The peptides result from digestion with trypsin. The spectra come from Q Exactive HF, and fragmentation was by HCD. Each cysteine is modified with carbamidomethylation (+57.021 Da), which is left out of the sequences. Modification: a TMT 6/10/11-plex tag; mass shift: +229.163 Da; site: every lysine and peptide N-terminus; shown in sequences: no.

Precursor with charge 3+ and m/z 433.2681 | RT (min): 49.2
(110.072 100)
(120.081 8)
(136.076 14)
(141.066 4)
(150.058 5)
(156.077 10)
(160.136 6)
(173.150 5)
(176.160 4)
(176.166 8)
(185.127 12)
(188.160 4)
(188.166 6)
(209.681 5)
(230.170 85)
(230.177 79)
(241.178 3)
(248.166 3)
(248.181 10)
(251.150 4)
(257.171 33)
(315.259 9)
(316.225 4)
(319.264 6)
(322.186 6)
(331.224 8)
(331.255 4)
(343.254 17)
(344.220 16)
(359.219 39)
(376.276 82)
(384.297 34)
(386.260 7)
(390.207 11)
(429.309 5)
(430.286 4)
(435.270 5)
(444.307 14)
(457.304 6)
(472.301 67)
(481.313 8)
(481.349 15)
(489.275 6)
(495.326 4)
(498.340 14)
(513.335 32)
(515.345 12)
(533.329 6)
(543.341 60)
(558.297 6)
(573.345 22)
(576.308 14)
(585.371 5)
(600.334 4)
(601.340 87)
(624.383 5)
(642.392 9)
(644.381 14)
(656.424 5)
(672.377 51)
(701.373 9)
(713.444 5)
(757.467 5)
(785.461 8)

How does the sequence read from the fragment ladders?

Neutral mass 1296.782 Da (precursor m/z 433.2681, 3+).

b ladder, read from the N-terminal end, beginning with a proton (1.007):
b1 343.254: +342.247 = L/I with the terminal +229.16
b2 472.301: +129.047 = E
b3 601.340: +129.039 = E
b4 672.377: +71.037 = A
b5 785.461: +113.084 = L/I
End of the b ladder to MH+ - H2O: 494.32 = a gap, perhaps H + K(+229.16)

Partial sequence: LEEAL[gap 494.32]. Read L as L or I.

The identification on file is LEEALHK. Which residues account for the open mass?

Gap 494.32 -> HK[TMT6plex] (494.317)
Peptide mass: 1296.781 Da (calculated).

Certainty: strong
Identified fragments:
* 110.07 = imm H
* 601.34 = b_3
* 230.17 = cleaved tag
* 376.28 = y_1
* 472.30 = b_2
* 672.38 = b_4
* 257.17 = y_2²⁺
* 513.34 = y_2
* 573.35 = a_3
* 343.25 = b_1
* 644.38 = a_4
* 444.31 = a_2
* 185.13 = int AL
* 315.26 = a_1
* 785.46 = b_5
* 322.19 = int ALH
* 757.47 = a_5
* 251.15 = int LH
* 495.33 = y_2-H2O